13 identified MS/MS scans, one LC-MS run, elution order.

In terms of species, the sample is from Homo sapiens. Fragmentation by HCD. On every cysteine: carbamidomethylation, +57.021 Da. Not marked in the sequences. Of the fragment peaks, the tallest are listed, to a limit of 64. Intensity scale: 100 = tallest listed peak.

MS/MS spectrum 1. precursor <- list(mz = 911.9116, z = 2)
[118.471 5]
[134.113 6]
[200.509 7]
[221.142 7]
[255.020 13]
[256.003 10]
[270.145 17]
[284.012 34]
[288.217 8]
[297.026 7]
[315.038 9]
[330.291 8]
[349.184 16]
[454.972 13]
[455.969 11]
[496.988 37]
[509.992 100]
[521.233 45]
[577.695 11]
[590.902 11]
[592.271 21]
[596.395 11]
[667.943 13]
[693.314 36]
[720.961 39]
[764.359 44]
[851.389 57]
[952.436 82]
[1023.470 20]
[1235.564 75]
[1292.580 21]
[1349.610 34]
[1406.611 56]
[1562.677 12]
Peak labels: b3-18 270.15 | y3 349.18 | y5 521.23 | y6 592.27 | y7 693.31 | y8 764.36 | y9 851.39 | y10 952.44 | y11 1023.47 | y13 1235.56 | y14 1292.58 | y15 1349.61 | y16 1406.61
Top hit: SSIEGGGPDATSATAGDSSR [confident, 99%]
PTMs: none | Monoisotopic mass: 1821.7977 Da | Observed mass: 1821.809 Da

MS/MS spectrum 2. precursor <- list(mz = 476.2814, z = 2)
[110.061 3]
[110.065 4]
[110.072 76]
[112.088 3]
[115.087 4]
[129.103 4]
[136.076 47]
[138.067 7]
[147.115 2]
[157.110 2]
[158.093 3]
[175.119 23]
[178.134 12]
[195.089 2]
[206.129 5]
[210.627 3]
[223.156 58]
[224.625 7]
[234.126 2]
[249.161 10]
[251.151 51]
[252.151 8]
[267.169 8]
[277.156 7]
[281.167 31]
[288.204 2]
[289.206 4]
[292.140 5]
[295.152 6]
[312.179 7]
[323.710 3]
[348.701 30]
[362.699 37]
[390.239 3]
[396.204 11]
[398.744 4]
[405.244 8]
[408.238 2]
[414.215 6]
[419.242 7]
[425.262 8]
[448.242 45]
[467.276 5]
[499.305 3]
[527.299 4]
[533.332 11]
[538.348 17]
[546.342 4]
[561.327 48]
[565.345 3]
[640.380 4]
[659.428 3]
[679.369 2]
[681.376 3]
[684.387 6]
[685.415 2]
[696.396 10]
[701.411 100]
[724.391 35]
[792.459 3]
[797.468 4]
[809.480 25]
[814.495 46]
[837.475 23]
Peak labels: immonium H 110.07 | immonium R-17 112.09 | immonium Y 136.08 | y1-18 157.11 | y1-17 158.09 | y1 175.12 | a2 223.16 | internal LY-28 249.16 | b2 251.15 | internal LY 277.16 | y2-17 295.15 | y2 312.18 | internal LYL 390.24 | b3-18 396.20 | y3-17 408.24 | b3 414.22 | y3 425.26 | prec-18^2+ 467.28 | a4 499.31 | b4 527.30 | y4 538.35 | b5 640.38 | y5-17 684.39 | y5 701.41 | y6-17 797.47 | y6 814.50
Top hit: HLYLLHR [confident, 99%]
PTMs: none | Monoisotopic mass: 950.5450 Da | Observed mass: 950.548 Da

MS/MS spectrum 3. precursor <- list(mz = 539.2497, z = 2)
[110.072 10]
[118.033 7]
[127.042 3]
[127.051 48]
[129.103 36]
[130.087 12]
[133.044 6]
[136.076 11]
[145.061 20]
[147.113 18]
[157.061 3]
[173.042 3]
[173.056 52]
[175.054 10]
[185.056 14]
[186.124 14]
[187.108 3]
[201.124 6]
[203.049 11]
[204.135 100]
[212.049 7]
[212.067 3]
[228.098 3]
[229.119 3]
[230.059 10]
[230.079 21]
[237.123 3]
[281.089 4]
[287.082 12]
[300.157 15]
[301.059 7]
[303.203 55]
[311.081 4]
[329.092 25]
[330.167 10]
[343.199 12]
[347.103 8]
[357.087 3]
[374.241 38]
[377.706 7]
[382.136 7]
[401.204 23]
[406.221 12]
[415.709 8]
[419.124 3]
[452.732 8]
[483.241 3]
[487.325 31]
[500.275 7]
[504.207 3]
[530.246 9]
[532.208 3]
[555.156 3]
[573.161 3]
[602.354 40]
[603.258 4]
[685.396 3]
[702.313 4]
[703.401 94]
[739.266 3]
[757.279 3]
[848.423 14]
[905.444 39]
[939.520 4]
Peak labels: y1-18 129.10 | y1-17 130.09 | immonium C(cam) 133.04 | y1 147.11 | y2-18 186.12 | y2-17 187.11 | internal DL-28 201.12 | y2 204.14 | internal DL 229.12 | internal DLA 300.16 | y3 303.20 | internal TDL 330.17 | y7-18^2+ 343.20 | a3 347.10 | b3-18 357.09 | y4 374.24 | internal TDLA 401.20 | y5 487.33 | prec-18^2+ 530.25 | b5-18 573.16 | y6 602.35 | y7-18 685.40 | y7 703.40 | b7-18 757.28
Top hit: (ac)-DGCTDLAVGK [confident, 99%]
PTMs: acetylation on the N-terminus | Monoisotopic mass: 1076.4808 Da | Observed mass: 1076.485 Da

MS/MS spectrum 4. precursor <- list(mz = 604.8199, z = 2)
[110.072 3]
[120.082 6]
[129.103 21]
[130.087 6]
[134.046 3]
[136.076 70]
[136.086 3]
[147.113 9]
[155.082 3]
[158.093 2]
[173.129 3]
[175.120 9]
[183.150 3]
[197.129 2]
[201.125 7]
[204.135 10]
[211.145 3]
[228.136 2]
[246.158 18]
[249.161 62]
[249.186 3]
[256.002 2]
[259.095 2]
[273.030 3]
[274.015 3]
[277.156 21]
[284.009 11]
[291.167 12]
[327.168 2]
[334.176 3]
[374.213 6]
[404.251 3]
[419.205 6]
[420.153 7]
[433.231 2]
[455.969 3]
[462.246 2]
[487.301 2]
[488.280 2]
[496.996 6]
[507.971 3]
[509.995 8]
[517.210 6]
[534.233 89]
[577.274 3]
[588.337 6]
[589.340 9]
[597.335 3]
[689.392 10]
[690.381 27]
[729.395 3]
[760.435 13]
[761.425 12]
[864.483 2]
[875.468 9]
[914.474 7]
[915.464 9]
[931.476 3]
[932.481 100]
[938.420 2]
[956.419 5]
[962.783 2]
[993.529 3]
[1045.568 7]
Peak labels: immonium Y 136.08 | y1-17 158.09 | y1 175.12 | y2 246.16 | a2 249.16 | b2 277.16 | b3 334.18 | y3 374.21 | y4 487.30 | y6 689.39 | y7 760.44 | y8 875.47 | y9-18 914.47 | y9-17 915.46 | y9 932.48 | y10 1045.57
Top hit: YLGN(deam)ATTIQAR [fairly confident, 90%]; or YLGNATTIQ(deam)AR [doubtful, 5%]
PTMs: deamidation on N4 | Monoisotopic mass: 1207.6197 Da | Observed mass: 1207.625 Da

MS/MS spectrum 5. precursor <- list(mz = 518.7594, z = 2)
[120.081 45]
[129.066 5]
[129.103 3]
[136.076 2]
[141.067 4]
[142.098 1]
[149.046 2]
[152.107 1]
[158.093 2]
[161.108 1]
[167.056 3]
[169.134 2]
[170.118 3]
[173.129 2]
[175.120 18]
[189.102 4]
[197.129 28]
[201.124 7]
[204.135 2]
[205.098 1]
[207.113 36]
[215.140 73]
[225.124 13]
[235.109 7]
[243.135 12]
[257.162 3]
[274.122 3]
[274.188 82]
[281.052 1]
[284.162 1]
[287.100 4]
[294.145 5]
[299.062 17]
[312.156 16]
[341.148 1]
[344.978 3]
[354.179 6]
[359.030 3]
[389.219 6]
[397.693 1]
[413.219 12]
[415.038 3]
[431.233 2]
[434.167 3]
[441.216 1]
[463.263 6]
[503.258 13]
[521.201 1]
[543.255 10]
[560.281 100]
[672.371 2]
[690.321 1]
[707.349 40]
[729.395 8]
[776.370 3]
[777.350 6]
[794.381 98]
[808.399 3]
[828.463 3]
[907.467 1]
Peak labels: immonium F 120.08 | y1-17 158.09 | internal LS-28 173.13 | y1 175.12 | internal LS 201.12 | internal FG 205.10 | internal SF-28 207.11 | a2 215.14 | b2-18 225.12 | internal SF 235.11 | b2 243.14 | y2-17 257.16 | y2 274.19 | internal GND 287.10 | b3-18 312.16 | y6^2+ 354.18 | y3 389.22 | y7^2+ 397.69 | internal FGND 434.17 | y4 503.26 | y5-17 543.26 | y5 560.28 | y6-17 690.32 | y6 707.35 | y7-18 776.37 | y7-17 777.35 | y7 794.38 | y8 907.47
Top hit: ELSFGNDVR [confident, 99%]
PTMs: none | Monoisotopic mass: 1035.4985 Da | Observed mass: 1035.504 Da

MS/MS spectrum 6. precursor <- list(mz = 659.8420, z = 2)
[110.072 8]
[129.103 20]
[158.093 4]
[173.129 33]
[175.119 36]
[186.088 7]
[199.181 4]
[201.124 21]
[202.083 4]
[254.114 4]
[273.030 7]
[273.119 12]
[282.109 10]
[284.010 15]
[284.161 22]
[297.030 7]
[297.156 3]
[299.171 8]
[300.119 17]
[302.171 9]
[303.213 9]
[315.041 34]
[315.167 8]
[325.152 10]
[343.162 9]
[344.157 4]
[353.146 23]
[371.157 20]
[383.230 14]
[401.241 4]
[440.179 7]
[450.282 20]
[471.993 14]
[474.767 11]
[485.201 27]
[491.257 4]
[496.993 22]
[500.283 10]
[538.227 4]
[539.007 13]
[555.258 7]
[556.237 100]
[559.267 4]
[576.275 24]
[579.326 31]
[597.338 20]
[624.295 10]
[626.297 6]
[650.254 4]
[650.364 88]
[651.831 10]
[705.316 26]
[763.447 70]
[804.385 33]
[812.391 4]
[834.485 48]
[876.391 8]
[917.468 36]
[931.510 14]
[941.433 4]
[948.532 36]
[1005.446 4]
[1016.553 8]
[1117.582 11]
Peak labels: y1-17 158.09 | y1 175.12 | internal AN 186.09 | internal SAN 273.12 | b3-18 282.11 | internal NAL 299.17 | b3 300.12 | y2 303.21 | a4 343.16 | internal SANA 344.16 | b4-18 353.15 | b4 371.16 | y3 450.28 | y8^2+ 474.77 | b5 485.20 | b6-18 538.23 | b6 556.24 | y4 579.33 | y5 650.36 | y6 763.45 | y7 834.49 | y8-17 931.51 | y8 948.53
Top hit: (pyro)-QTSANALAEFKR [confident, 99%]
PTMs: cyclisation to pyroglutamate on the N-terminus | Monoisotopic mass: 1317.6677 Da | Observed mass: 1317.669 Da

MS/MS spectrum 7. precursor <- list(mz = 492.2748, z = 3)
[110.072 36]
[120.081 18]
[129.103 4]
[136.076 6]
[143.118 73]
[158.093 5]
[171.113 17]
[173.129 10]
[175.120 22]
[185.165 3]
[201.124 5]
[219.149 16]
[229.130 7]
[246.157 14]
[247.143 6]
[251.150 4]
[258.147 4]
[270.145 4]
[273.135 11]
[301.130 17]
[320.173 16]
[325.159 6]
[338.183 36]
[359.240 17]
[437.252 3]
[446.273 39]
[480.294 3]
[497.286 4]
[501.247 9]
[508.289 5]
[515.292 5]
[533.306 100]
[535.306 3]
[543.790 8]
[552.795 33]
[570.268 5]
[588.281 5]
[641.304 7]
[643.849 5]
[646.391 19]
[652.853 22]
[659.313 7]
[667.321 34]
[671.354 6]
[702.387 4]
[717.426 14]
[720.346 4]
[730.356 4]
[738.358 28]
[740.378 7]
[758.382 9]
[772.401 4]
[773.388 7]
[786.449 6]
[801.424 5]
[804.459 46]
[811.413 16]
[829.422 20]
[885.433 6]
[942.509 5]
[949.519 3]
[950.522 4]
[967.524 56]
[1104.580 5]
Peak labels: immonium H 110.07 | immonium Y 136.08 | a2 143.12 | y1-17 158.09 | b2 171.11 | internal SL-28 173.13 | y1 175.12 | internal SL 201.12 | y2-17 229.13 | y2 246.16 | internal LH 251.15 | b3 258.15 | internal HY-28 273.14 | internal HY 301.13 | internal SLH-18 320.17 | internal SLH 338.18 | y3 359.24 | internal VSLH 437.25 | y4 446.27 | a5 480.29 | internal SLHY 501.25 | b5 508.29 | y5-18 515.29 | y5 533.31 | y10-18^2+ 543.79 | y10^2+ 552.80 | y12-18^2+ 643.85 | y6 646.39 | y12^2+ 652.85 | b6 671.35 | y13^2+ 702.39 | y7 717.43 | b7-18 740.38 | b7 758.38 | y8-18 786.45 | a8 801.42 | y8 804.46 | b8-18 811.41 | b8 829.42 | b9 942.51 | y9-18 949.52 | y9-18 iso1 950.52 | y9 967.52 | y10 1104.58
Top hit: AVSLHYSALSSLAR [confident, 99%]
PTMs: none | Monoisotopic mass: 1473.7940 Da | Observed mass: 1473.803 Da

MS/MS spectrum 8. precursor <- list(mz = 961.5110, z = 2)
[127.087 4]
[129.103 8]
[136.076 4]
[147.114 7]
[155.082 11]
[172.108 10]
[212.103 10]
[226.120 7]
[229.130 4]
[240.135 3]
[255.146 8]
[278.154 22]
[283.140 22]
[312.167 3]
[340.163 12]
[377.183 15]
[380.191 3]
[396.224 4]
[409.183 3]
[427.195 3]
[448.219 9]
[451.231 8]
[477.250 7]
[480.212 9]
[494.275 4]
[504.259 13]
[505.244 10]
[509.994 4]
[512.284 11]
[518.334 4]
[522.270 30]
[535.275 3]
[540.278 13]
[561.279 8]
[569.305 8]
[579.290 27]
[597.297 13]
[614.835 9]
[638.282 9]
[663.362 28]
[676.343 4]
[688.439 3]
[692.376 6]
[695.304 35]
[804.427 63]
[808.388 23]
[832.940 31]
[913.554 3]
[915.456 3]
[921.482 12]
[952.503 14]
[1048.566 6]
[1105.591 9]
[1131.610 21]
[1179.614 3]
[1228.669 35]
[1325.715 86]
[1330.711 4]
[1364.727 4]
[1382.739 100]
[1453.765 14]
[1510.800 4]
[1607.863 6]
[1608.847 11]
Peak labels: internal GP-28 127.09 | y1-18 129.10 | y1 147.11 | internal GP 155.08 | internal GPG 212.10 | internal PGA 226.12 | b3-18 240.14 | y2 278.15 | internal GPGA 283.14 | internal PGAGP 380.19 | b6-18 451.23 | internal PGAGPP 477.25 | y4 480.21 | a7 512.28 | internal PPPLL 518.33 | b7-18 522.27 | b7 540.28 | a8 569.31 | b8-18 579.29 | b8 597.30 | y12^2+ 614.84 | y6 638.28 | y13^2+ 663.36 | b9-18 676.34 | y7 695.30 | y17^2+ 804.43 | y8 808.39 | y18^2+ 832.94 | y9 921.48 | prec-18^2+ 952.50 | y11 1131.61 | y12 1228.67 | y13 1325.72 | y14-18 1364.73 | y14 1382.74 | y15 1453.77 | y16 1510.80 | y17 1607.86
Top hit: GSLGPGAGPPPLLLGSASDMK [confident, 99%]
PTMs: none | Monoisotopic mass: 1920.9979 Da | Observed mass: 1921.007 Da

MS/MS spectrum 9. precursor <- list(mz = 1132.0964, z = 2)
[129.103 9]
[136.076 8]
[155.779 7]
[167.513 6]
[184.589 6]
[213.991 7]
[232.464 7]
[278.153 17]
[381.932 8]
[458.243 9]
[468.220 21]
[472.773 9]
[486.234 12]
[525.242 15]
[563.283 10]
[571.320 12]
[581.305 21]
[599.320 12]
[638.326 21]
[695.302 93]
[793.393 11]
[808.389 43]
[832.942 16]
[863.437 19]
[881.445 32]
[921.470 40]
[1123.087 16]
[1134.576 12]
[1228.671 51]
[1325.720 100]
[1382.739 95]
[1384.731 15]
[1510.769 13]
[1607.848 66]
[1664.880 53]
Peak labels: y1-18 129.10 | y2 278.15 | b7-18 468.22 | b7 486.23 | a8 571.32 | b8-18 581.31 | b8 599.32 | b9-18 638.33 | y7 695.30 | y8 808.39 | y18^2+ 832.94 | b12-18 863.44 | b12 881.45 | y9 921.47 | prec-18^2+ 1123.09 | y12 1228.67 | y13 1325.72 | y14 1382.74 | y16 1510.77 | y17 1607.85 | y18 1664.88
Top hit: LGGGGGSLGPGAGPPPLLLGSASDMK [fairly confident, 90%]
PTMs: none | Monoisotopic mass: 2262.1678 Da | Observed mass: 2262.178 Da

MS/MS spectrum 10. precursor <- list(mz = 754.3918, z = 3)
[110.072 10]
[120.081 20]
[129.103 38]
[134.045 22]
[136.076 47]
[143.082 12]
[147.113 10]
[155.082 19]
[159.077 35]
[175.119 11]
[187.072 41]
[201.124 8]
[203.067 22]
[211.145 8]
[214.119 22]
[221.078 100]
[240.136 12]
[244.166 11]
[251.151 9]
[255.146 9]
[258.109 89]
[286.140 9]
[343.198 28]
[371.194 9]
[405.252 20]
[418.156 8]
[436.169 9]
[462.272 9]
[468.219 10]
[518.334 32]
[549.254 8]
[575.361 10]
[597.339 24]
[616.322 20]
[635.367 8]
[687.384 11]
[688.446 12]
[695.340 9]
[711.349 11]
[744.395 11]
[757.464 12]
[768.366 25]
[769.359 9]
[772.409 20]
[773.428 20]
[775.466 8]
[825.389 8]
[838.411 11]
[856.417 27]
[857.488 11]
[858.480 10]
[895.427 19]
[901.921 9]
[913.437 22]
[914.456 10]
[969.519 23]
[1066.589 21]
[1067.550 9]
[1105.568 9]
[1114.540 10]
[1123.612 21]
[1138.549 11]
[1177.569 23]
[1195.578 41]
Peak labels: y1 134.05 | internal GP 155.08 | a2 159.08 | b2 187.07 | internal SL 201.12 | y2-18 203.07 | internal PL 211.15 | y2 221.08 | b3 258.11 | a4 343.20 | b4 371.19 | internal PPPL 405.25 | y5-18 418.16 | y5 436.17 | internal PPPLL 518.33 | y6 549.25 | b11-18 838.41 | b11 856.42 | b12-18 895.43 | b12 913.44 | y10 969.52 | y11 1066.59 | y12 1123.61 | b15 1138.55 | b16-18 1177.57 | b16 1195.58
Top hit: GEALGGGGGSLGPGAGPPPLLLGSASD [fairly confident, 90%]
PTMs: none | Monoisotopic mass: 2260.1335 Da | Observed mass: 2260.154 Da

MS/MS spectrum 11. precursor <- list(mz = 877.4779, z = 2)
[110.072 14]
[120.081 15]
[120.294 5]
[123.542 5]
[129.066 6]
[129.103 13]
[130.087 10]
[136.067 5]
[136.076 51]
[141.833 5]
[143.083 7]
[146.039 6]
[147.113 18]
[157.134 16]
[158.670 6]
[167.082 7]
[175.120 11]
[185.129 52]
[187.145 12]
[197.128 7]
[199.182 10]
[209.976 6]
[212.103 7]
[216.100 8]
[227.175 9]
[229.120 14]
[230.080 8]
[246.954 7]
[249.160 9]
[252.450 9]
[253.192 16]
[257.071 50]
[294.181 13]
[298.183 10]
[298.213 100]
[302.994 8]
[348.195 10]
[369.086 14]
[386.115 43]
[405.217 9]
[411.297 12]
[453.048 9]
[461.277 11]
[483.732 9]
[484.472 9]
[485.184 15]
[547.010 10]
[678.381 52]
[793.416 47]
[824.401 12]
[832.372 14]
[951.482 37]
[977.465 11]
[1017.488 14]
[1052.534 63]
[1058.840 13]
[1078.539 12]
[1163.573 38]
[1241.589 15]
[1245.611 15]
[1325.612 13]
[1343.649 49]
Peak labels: immonium F 120.08 | y1-18 129.10 | y1-17 130.09 | immonium Y 136.08 | y1 147.11 | a2 157.13 | b2 185.13 | internal LL-28 199.18 | internal LL 227.18 | y2 294.18 | b3 298.21 | y3-18 405.22 | b4 411.30 | y6 678.38 | y7 793.42 | y9 951.48 | y10 1052.53 | y11-17 1163.57 | y12 1343.65
Top hit: ALLLYQTSAN(deam)ALAEFK [confident, 99%]
PTMs: deamidation on N10 | Monoisotopic mass: 1752.9298 Da | Observed mass: 1752.941 Da

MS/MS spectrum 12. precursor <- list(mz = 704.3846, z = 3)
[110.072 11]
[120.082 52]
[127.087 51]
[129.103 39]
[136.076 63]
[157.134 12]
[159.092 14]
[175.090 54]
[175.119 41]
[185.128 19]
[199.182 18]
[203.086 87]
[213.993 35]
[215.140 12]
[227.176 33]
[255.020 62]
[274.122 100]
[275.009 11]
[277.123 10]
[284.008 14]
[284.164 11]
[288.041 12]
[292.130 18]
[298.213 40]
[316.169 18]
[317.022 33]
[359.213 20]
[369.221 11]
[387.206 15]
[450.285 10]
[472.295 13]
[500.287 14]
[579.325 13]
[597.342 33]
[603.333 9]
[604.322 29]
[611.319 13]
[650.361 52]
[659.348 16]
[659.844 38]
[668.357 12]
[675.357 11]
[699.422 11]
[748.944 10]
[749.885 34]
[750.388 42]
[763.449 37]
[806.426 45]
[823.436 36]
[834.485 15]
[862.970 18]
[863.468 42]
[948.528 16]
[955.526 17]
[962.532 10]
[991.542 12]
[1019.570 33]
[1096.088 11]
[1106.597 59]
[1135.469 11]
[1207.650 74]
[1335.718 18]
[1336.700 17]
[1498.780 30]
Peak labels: immonium F 120.08 | immonium Y 136.08 | internal AL-28 157.13 | a2 175.09 | y1 175.12 | internal AL 185.13 | internal LL-28 199.18 | b2 203.09 | internal LL 227.18 | b3 274.12 | internal YQ 292.13 | internal ALL 298.21 | internal MAL 316.17 | a4 359.21 | b4 387.21 | y3 450.29 | a5 472.30 | b5 500.29 | y4 579.33 | y11^2+ 604.32 | y5 650.36 | y12-18^2+ 659.35 | y12-17^2+ 659.84 | y12^2+ 668.36 | y13^2+ 749.89 | y13^2+ iso1 750.39 | y6 763.45 | y14^2+ 806.43 | y7 834.49 | y15^2+ 862.97 | y8 948.53 | y9 1019.57 | y10 1106.60 | y11 1207.65 | y12 1335.72 | y13 1498.78
Top hit: AMALLLYQTSANALAEFKR [confident, 99%]
PTMs: none | Monoisotopic mass: 2110.1245 Da | Observed mass: 2110.132 Da

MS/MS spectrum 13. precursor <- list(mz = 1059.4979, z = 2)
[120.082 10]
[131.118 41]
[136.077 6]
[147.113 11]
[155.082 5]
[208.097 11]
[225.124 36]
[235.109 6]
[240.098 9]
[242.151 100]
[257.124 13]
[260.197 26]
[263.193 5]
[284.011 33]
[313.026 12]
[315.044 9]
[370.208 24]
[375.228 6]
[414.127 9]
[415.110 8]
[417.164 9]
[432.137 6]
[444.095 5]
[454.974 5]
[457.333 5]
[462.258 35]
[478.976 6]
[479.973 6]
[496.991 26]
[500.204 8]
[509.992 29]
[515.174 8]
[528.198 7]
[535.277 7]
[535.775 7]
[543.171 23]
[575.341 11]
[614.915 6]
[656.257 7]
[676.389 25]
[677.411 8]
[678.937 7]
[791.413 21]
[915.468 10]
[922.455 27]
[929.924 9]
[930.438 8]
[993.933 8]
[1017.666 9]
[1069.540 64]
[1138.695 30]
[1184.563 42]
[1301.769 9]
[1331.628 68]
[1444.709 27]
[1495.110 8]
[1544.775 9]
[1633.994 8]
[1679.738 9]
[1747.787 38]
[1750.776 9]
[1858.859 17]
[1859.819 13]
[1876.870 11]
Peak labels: immonium F 120.08 | y1 147.11 | y2 260.20 | y8 922.46 | y17-18^2+ 993.93 | y9 1069.54 | y10 1184.56 | y11 1331.63 | y12 1444.71
Top hit: LDAVCDLFDFM(ox)VGCQALK [fairly confident, 90%]
PTMs: oxidation on M11 | Monoisotopic mass: 2116.9632 Da | Observed mass: 2116.981 Da